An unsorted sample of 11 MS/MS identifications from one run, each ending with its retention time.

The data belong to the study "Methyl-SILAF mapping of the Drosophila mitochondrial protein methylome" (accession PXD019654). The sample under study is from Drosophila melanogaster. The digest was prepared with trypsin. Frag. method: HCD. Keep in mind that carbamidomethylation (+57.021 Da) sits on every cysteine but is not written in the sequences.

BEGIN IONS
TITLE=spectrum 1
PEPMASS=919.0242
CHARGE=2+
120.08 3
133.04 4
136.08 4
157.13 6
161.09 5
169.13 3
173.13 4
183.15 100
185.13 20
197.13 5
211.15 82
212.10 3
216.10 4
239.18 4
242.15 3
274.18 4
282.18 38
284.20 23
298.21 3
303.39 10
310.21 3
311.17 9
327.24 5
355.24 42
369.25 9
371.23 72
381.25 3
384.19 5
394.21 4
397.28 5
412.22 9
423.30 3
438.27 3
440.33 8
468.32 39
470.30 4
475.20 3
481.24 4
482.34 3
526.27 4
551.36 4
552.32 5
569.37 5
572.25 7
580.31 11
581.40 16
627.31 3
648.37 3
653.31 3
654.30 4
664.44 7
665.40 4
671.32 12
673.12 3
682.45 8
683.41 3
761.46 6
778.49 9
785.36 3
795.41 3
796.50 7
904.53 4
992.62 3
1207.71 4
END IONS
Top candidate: ALVAIITNPVNTCVPIAA
Confidence in the match: 0.99
Explained peaks:
371.23 → y4
355.24 → b4
468.32 → b5
282.18 → internal-PIA
284.20 → b3
185.13 → b2
581.40 → b6
671.32 → internal-PVNTCV
778.49 → b8-H2O
311.17 → internal-NPV
412.22 → internal-TNPV
440.33 → a5
682.45 → b7
664.44 → b7-H2O
796.50 → b8
572.25 → internal-PVNTC
157.13 → a2
397.28 → internal-LVAI
161.09 → y2
327.24 → a4
133.04 → imm C(cam)
1207.71 → b12
274.18 → y3
470.30 → y5
992.62 → b10
381.25 → internal-VPIA
298.21 → internal-AII
475.20 → internal-VNTC
310.21 → internal-VPI
Elution time: 133.4 minutes

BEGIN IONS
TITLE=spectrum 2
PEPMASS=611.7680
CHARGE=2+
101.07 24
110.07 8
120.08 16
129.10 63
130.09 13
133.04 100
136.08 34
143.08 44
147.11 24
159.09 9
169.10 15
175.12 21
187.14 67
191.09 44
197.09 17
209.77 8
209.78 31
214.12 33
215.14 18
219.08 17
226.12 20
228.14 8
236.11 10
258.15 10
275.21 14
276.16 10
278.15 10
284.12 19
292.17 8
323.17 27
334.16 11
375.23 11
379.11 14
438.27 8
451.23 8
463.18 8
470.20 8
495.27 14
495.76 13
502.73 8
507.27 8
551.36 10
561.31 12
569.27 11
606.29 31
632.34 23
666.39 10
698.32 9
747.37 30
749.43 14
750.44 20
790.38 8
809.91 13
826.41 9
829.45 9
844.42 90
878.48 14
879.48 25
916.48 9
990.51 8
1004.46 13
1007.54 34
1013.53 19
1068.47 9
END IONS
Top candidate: SMCPN[+0.9840]AWVEK
Confidence in the match: 0.99
Explained peaks:
133.04 → imm C(cam)
844.42 → y7
129.10 → y1-H2O
191.09 → a2
747.37 → y6
147.11 → y1
632.34 → y5
284.12 → internal-PN[+0.9840]A
219.08 → b2
379.11 → b3
130.09 → y1-NH3
1004.46 → y8
561.31 → y4
375.23 → y3
569.27 → internal-PN[+0.9840]AWV
276.16 → y2
258.15 → y2-H2O
826.41 → y7-H2O
159.09 → imm W
698.32 → internal-PN[+0.9840]AWVE
470.20 → internal-PN[+0.9840]AW
502.73 → y8++
Elution time: 75.7 minutes

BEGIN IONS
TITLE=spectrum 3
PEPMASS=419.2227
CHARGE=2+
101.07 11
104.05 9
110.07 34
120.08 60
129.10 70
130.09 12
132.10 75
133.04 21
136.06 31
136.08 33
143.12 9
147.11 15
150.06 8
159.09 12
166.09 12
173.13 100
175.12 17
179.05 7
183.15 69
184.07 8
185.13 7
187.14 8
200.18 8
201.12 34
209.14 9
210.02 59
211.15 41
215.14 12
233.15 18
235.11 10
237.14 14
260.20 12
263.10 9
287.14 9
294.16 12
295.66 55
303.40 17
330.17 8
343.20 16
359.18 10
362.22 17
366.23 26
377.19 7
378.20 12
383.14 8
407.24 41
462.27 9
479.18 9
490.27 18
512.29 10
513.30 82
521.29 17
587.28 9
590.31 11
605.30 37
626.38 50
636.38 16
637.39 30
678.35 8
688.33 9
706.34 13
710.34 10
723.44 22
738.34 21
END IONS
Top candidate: KVDFDTL
Confidence in the match: 0.95
Explained peaks:
132.10 → y1
120.08 → imm F
211.15 → b2-NH3
605.30 → b5
233.15 → y2
490.27 → b4
343.20 → b3
706.34 → b6
215.14 → y2-H2O
462.27 → a4
587.28 → b5-H2O
479.18 → internal-DFDT
688.33 → b6-H2O
330.17 → y3-H2O
678.35 → a6
200.18 → a2
Elution time: 89.2 minutes

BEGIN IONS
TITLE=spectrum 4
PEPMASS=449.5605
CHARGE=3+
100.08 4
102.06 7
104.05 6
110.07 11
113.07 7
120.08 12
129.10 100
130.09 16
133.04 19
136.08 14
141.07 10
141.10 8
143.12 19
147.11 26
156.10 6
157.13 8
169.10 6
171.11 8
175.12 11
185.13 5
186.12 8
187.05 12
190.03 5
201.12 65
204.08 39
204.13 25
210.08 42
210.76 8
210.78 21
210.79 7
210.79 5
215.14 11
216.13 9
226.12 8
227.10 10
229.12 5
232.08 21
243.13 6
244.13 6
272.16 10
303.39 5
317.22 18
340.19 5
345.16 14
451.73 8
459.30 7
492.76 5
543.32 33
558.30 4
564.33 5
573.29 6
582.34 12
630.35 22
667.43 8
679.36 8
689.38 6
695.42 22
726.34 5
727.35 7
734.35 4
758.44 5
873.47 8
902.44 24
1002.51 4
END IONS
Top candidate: CALEDKSPEIGK
Confidence in the match: 0.99
Explained peaks:
129.10 → y1-H2O
204.08 → a2
543.32 → y5
147.11 → y1
204.13 → y2
630.35 → y6
232.08 → b2
133.04 → a1
317.22 → y3
130.09 → y1-NH3
345.16 → b3
272.16 → y5++
186.12 → y2-H2O
873.47 → y8
102.06 → imm E
758.44 → y7
492.76 → y9-H2O++
340.19 → internal-PEI
558.30 → y10++
1002.51 → y9
Elution time: 60.0 minutes

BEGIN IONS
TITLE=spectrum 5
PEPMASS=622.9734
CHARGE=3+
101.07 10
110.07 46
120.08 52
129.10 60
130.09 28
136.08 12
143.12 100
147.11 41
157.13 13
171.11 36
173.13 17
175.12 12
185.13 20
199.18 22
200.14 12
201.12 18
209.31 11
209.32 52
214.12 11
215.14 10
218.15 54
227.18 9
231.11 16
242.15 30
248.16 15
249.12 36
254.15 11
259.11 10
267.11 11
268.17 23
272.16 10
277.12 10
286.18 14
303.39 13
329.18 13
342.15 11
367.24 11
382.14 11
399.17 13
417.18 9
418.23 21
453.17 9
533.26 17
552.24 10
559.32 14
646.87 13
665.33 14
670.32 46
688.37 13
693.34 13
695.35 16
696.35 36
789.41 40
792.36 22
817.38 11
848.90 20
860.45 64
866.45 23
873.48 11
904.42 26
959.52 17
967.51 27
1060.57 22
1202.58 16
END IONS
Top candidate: GLIDEHGLQSFHDAEAK
Confidence in the match: 0.99
Explained peaks:
143.12 → a2
129.10 → y1-H2O
218.15 → y2
120.08 → imm F
110.07 → imm H
670.32 → y6
147.11 → y1
171.11 → b2
242.15 → internal-LQ
130.09 → y1-NH3
904.42 → y8
792.36 → y14++
199.18 → internal-LI-CO
418.23 → y4
848.90 → y15++
201.12 → y2-NH3
533.26 → y5
1202.58 → y11
665.33 → b6
329.18 → y3-H2O
200.14 → y2-H2O
267.11 → internal-EH
382.14 → internal-DEH
817.38 → y7
101.07 → imm Q
453.17 → internal-HDAE
227.18 → internal-LI
Elution time: 88.7 minutes

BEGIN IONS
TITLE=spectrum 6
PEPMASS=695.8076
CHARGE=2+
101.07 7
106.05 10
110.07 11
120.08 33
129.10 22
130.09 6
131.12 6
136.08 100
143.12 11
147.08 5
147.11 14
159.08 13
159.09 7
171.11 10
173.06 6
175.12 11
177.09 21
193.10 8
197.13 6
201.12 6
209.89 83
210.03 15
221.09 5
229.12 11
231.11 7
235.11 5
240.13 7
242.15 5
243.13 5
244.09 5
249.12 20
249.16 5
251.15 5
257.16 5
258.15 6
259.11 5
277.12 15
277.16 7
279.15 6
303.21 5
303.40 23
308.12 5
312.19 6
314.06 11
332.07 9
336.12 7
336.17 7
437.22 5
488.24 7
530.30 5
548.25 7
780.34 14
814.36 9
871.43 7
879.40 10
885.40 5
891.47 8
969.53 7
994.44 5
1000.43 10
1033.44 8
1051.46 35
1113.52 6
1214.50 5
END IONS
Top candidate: KQCDTFVDGYAS
Confidence in the match: 0.99
Explained peaks:
136.08 → imm Y
1051.46 → b9
120.08 → imm F
177.09 → y2
780.34 → b6
159.08 → y2-H2O
879.40 → b7
106.05 → y1
1033.44 → b9-H2O
240.13 → b2-NH3
101.07 → imm Q
336.12 → internal-DGY
994.44 → b8
257.16 → b2
Elution time: 75.3 minutes

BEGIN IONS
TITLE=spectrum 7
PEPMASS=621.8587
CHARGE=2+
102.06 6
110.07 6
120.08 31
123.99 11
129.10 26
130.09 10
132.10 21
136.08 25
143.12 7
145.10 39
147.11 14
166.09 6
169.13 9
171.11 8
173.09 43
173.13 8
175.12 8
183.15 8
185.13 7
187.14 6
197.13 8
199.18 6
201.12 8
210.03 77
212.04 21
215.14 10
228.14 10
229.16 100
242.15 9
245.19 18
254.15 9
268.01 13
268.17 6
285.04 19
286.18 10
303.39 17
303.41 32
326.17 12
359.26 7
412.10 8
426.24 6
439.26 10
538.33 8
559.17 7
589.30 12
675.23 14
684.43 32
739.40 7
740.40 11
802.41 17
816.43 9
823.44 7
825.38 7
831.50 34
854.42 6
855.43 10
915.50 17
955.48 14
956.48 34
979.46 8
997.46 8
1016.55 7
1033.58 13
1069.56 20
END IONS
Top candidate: VPAGTYVNIVPL
Confidence in the match: 0.99
Explained peaks:
229.16 → y2
136.08 → imm Y
132.10 → y1
802.41 → b8
915.50 → b9
589.30 → b6
169.13 → a2
538.33 → y5-NH3
197.13 → b2
426.24 → b5
268.17 → b3
Elution time: 127.6 minutes

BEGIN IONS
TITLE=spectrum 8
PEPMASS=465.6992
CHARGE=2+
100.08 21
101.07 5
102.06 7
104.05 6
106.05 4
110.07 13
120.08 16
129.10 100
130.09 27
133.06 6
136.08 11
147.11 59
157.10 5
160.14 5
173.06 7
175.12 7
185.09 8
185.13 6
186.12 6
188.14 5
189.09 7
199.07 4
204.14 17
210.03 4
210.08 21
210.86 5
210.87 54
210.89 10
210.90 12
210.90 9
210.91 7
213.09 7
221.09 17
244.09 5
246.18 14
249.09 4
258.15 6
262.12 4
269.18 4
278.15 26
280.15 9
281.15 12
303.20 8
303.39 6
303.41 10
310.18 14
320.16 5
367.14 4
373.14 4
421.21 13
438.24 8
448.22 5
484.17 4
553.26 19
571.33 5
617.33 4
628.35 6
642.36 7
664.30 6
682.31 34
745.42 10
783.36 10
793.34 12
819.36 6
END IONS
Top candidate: M[+15.9949]TEDQYK
Confidence in the match: 0.99
Explained peaks:
129.10 → y1-H2O
147.11 → y1
682.31 → y5
130.09 → y1-NH3
553.26 → y4
221.09 → a2
310.18 → y2
421.21 → y3-NH3
136.08 → imm Y
783.36 → y6
185.09 → b2-CH4SO
438.24 → y3
102.06 → imm E
664.30 → y5-H2O
104.05 → imm M
101.07 → imm Q
249.09 → b2
373.14 → internal-EDQ
Elution time: 37.9 minutes

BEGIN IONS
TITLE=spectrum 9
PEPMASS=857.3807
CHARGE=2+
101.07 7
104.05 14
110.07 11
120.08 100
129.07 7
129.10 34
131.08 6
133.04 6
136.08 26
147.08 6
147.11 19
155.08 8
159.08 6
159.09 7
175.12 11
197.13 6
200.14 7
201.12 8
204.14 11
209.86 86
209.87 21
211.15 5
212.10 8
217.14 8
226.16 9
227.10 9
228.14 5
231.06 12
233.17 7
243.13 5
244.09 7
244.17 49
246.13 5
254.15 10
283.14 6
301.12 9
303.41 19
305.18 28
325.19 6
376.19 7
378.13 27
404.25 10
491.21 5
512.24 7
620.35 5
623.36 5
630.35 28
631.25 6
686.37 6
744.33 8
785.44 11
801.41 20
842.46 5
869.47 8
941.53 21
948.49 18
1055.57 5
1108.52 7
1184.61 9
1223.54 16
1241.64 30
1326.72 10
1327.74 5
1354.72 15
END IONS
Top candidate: DDFLDCFGNPEVTGK
Confidence in the match: 0.99
Explained peaks:
120.08 → imm F
129.10 → y1-H2O
630.35 → y6
305.18 → y3
378.13 → b3
801.41 → y8
147.11 → y1
948.49 → y9
1223.54 → y11
231.06 → b2
204.14 → y2
404.25 → y4
376.19 → internal-DFL
1108.52 → y10
133.04 → imm C(cam)
491.21 → b4
Elution time: 118.1 minutes

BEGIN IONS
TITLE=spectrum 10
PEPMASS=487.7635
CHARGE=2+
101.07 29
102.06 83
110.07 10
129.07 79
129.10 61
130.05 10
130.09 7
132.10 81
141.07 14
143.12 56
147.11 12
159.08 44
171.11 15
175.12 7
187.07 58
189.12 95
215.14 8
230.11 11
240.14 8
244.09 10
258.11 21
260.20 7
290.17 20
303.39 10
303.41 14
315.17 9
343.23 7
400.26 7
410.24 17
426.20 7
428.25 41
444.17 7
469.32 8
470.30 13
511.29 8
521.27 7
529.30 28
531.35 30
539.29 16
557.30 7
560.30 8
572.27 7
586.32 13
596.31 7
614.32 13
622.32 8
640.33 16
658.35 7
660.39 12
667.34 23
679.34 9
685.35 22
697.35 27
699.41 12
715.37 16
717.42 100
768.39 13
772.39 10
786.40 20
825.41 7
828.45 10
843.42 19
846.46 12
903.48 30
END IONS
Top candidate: AGEGEKLTGL
Confidence in the match: 0.99
Explained peaks:
717.42 → y7
189.12 → y2
102.06 → imm E
132.10 → y1
129.07 → b2
187.07 → internal-GE
159.08 → internal-TG
428.25 → internal-GEKL
903.48 → y9
531.35 → y5
101.07 → a2
667.34 → b7-H2O
685.35 → b7
258.11 → b3
786.40 → b8
290.17 → y3
843.42 → b9
171.11 → y2-H2O
141.07 → internal-TG-H2O
768.39 → b8-H2O
699.41 → y7-H2O
846.46 → y8
660.39 → y6
230.11 → a3
244.09 → internal-GEG
828.45 → y8-H2O
315.17 → internal-GEK
215.14 → internal-LT
825.41 → b9-H2O
444.17 → b5
400.26 → internal-KLTG
343.23 → internal-KLT
572.27 → b6
Elution time: 74.0 minutes

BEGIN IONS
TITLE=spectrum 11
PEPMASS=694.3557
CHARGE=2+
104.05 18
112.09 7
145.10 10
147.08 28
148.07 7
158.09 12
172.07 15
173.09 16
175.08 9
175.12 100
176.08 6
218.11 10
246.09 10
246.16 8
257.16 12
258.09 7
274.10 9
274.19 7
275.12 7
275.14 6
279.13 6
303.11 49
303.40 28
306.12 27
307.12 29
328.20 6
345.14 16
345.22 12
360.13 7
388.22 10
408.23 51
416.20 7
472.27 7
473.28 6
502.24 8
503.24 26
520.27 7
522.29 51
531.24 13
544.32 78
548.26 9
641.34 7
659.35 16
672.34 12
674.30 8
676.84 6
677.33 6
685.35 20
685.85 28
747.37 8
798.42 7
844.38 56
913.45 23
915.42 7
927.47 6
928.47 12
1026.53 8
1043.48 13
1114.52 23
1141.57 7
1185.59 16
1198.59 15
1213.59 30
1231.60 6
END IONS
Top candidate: ATGDIDRDAQAVR
Confidence in the match: 0.99
Explained peaks:
175.12 → y1
544.32 → y5
844.38 → b8
522.29 → y9++
408.23 → y7++
1213.59 → b12
685.85 → prec-NH3++
1114.52 → b11
913.45 → y8-NH3
685.35 → prec-H2O++
659.35 → y6
1185.59 → a12
173.09 → b2
345.14 → b4
1198.59 → y11-NH3
1043.48 → b10
158.09 → y1-NH3
257.16 → y2-NH3
345.22 → y3
145.10 → a2
274.10 → internal-TGD
1026.53 → y9-NH3
798.42 → y7-NH3
915.42 → b9
274.19 → y2
641.34 → y6-H2O
112.09 → imm R-NH3
1141.57 → y10-NH3
328.20 → y3-NH3
473.28 → y4
Elution time: 55.8 minutes